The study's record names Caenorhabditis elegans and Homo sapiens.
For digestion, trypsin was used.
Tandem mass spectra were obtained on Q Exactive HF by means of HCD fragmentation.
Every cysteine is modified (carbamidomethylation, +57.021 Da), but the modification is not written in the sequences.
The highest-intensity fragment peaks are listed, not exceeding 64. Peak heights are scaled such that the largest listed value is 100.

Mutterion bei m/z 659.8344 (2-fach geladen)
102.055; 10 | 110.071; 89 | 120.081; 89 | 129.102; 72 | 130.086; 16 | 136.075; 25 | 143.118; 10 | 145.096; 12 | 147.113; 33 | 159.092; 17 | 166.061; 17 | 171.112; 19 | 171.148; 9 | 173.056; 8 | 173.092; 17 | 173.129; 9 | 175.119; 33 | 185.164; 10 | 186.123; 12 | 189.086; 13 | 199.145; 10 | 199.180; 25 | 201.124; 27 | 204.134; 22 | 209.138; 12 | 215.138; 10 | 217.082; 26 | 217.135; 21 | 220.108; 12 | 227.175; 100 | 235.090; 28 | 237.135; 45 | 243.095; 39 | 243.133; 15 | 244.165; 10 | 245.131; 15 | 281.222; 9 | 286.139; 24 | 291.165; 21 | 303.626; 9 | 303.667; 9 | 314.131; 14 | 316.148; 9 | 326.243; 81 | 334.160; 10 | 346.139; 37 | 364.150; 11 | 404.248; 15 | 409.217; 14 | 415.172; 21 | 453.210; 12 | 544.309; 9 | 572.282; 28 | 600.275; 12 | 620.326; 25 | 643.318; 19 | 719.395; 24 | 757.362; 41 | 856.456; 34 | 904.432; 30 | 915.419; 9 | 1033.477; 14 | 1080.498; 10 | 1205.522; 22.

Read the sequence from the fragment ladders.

The uncharged mass of the precursor at m/z 659.8344 (2+) is 1317.654 Da.

y series, C-terminal residue first, counted from water plus a proton (19.018):
y1 147.113: +128.095 = K
y2 204.134: +57.021 = G
y3 291.165: +87.031 = S
y4 404.248: +113.083 = L/I
y6 620.326: +216.078 = possibly D + T, or E + S
y7 719.395: +99.069 = V
y8 856.456: +137.061 = H
Final y -> MH+: 462.21 = a gap that this step does not resolve

With a proton (1.007) as the starting point, the b ladder from the N-terminus reads:
b2 217.082: +216.075 = possibly D + T, or E + S
b3 364.150: +147.068 = F
b5 600.275: +236.125 = possibly H + V
b(n) 915.419: +315.144 = a gap that this step does not resolve

b 364.150 plus y 856.456 differs from the neutral mass plus two protons by 99.06 = V

Combined: (216.075 Da)FVHV(216.078 Da)LSGK. These steps give only the mass of each gap. I and L are not distinguished.

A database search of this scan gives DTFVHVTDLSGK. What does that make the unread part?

216.075 Da is DT, whose residues add up to 216.075.
216.078 Da is TD, whose residues add up to 216.075.
The peptide's calculated mass is 1317.656 Da.

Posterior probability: 99%
Interpreted peaks: 110.071 Imm-H | 120.081 Imm-F | 129.102 y1-H2O | 130.086 y1-NH3 | 147.113 y1 | 186.123 y2-H2O | 189.086 a2 | 204.134 y2 | 217.082 b2 | 291.165 y3 | 316.148 internal VTD | 346.139 b3-H2O | 364.150 b3 | 404.248 y4 | 453.210 internal HVTD | 572.282 a5 | 600.275 b5 | 620.326 y6 | 719.395 y7 | 856.456 y8 | 915.419 b8